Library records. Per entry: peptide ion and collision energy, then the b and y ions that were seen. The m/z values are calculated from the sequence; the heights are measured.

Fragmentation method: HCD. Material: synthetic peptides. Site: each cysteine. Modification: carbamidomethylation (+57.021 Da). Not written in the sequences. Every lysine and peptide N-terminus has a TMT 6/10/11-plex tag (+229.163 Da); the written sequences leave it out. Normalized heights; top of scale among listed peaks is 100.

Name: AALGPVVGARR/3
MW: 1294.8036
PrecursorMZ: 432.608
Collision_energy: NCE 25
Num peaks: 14
175.119 30 y1
279.677 20 y5++
372.244 10 b2
377.738 10 y7++
402.257 5 y3
406.248 10 y8++
459.279 40 y4
485.328 10 b3
498.309 10 y10++
542.350 100 b4
558.347 25 y5
561.353 40 b10++
657.415 5 y6
738.471 40 b6

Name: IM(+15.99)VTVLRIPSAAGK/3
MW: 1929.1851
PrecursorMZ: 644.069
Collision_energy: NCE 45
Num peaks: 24
343.254 43 b1
376.276 26 y1
380.232 6 y6++
433.297 35 y2
490.290 9 b2
504.334 32 y3
514.824 3 y8++
529.833 5 b7++
571.366 3 y9++
575.371 23 y4
589.358 4 b3
620.901 37 y10++
662.403 28 y5
671.424 8 y11++
690.406 13 b4
720.959 10 y12++
759.456 100 y6
789.474 10 b5
872.540 22 y7
902.558 3 b6
1028.641 3 y8
1141.725 4 y9
1341.842 4 y11
1554.924 19 b13

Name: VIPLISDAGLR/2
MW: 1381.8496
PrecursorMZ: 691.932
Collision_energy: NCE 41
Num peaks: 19
175.119 30 y1
288.203 2 y2
329.239 100 b1
345.224 5 y3
416.262 90 y4
442.323 51 b2
531.289 4 y5
539.375 2 b3
618.321 5 y6
652.460 21 b4
731.405 6 y7
765.544 5 b5
844.489 4 y8
852.576 1 b6
941.541 46 y9
967.603 6 b7
1038.640 2 b8
1054.625 14 y10
1095.661 3 b9

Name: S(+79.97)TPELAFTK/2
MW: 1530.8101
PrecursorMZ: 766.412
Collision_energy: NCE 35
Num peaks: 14
376.276 98 y1
397.169 63 b1
477.323 66 y2
498.216 11 b2
517.808 5 y7++
624.392 72 y3
695.429 100 y4
724.312 13 b4
808.513 38 y5
837.396 9 b5
908.433 10 b6
937.556 8 y6
1034.608 100 y7
1135.656 28 y8

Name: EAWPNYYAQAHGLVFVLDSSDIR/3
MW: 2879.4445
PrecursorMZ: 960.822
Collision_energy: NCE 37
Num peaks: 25
175.119 34 y1
288.203 100 y2
359.213 19 b1
430.250 29 b2
577.294 61 y5
616.329 74 b3
692.321 11 y6
780.875 14 b11++
805.405 15 y7
809.386 36 b12++
827.425 43 b5
865.928 20 b13++
904.473 14 y8
915.462 11 b14++
990.488 41 b6
1051.542 30 y9
1150.610 22 y10
1153.552 15 b7
1224.589 16 b8
1263.694 10 y11
1320.716 35 y12
1352.647 10 b9
1353.674 9 b22++
1423.684 7 b10
1457.775 6 y13

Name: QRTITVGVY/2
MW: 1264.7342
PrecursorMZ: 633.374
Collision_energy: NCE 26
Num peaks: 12
182.081 12 y1
281.150 6 y2
364.734 3 b4++
415.258 5 b5++
464.793 11 b6++
493.303 33 b7++
542.837 100 b8++
728.462 4 b4
829.509 5 b5
928.578 10 b6
985.599 20 b7
1084.668 15 b8

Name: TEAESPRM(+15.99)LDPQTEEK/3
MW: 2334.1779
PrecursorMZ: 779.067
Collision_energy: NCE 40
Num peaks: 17
331.218 9 b1
376.276 26 y1
460.260 18 b2
480.764 1 y6++
500.767 11 b7++
505.318 21 y2
531.298 11 b3
634.361 15 y3
660.340 31 b4
688.340 9 b10++
735.409 20 y4
747.372 30 b5
844.425 2 b6
863.467 6 y5
960.520 100 y6
1075.547 4 y7
1188.631 1 y8

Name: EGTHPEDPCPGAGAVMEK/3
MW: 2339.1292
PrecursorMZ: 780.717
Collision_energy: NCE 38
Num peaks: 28
327.674 20 b4++
359.213 9 b1
376.276 43 y1
416.234 9 b2
440.722 20 b6++
498.235 79 b7++
505.318 27 y2
517.282 43 b3
544.802 16 y9++
546.762 8 b8++
626.777 19 b9++
636.359 75 y3
654.341 100 b4
703.814 10 b11++
735.427 32 y4
739.333 5 b12++
767.843 5 b13++
803.362 3 b14++
806.464 13 y5
863.486 41 y6
880.436 11 b6
934.523 11 y7
991.544 16 y8
995.463 43 b7
1088.597 47 y9
1248.628 5 y10
1252.547 4 b9
1345.681 4 y11

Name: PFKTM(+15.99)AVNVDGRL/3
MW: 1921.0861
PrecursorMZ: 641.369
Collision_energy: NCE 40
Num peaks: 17
132.102 3 y1
288.203 2 y2
327.223 1 b1
345.224 100 y3
416.278 11 b3++
460.251 3 y4
466.802 11 b4++
474.291 9 b2
540.320 4 b5++
559.320 3 y5
575.838 4 b6++
625.373 1 b7++
673.363 5 y6
682.394 3 b8++
772.431 5 y7
789.442 1 b10++
843.468 7 y8

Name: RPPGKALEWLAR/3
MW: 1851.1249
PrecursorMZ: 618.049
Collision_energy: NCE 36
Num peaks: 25
175.119 56 y1
193.639 1 b1++
246.156 4 y2
359.240 1 y3
386.271 43 b1
497.832 3 b5++
533.350 3 b6++
545.319 21 y4
589.892 4 b7++
608.374 3 y8++
636.885 4 y9++
637.398 4 b4
654.414 33 b8++
674.362 3 y5
685.411 15 y10++
733.938 100 y11++
747.453 23 b9++
787.446 3 y6
803.995 24 b10++
839.514 43 b11++
1272.763 2 y9
1307.820 1 b8
1369.815 1 y10
1466.868 3 y11
1493.899 1 b9

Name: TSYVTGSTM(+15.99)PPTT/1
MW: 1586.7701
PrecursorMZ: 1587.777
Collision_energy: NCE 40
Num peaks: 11
221.113 10 y2
318.166 33 y3
331.218 35 b1
415.219 46 y4
418.250 74 b2
581.313 100 b3
680.382 60 b4
781.429 25 b5
838.451 36 b6
925.483 32 b7
1026.531 10 b8

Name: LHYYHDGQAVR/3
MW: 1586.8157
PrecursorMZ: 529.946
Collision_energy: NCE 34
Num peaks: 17
175.119 33 y1
240.660 9 b2++
322.192 25 b3++
343.254 27 b1
391.699 78 y7++
472.253 13 b5++
473.230 13 y8++
480.313 100 b2
554.762 7 y9++
558.277 6 b7++
622.307 15 b8++
643.377 72 b3
645.331 99 y6
657.825 14 b9++
782.390 58 y7
806.440 63 b4
945.454 17 y8

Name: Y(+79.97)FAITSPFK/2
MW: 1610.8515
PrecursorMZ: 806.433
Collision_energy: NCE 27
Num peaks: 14
376.276 46 y1
473.200 41 b1
523.344 8 y2
620.268 22 b2
620.397 100 y3
691.305 40 b3
707.429 59 y4
804.389 74 b4
808.477 77 y5
905.437 23 b5
921.561 19 y6
992.469 10 b6
992.598 8 y7
1236.590 9 b8

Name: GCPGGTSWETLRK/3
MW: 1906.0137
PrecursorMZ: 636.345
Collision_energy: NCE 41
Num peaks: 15
287.192 19 b1
373.758 15 y4++
376.276 100 y1
447.222 48 b2
601.297 9 b4
658.318 16 b5
730.907 46 y11++
759.366 19 b6
810.922 12 y12++
846.398 35 b7
1032.477 8 b8
1148.662 9 y7
1161.520 11 b9
1363.753 6 y10
1460.806 19 y11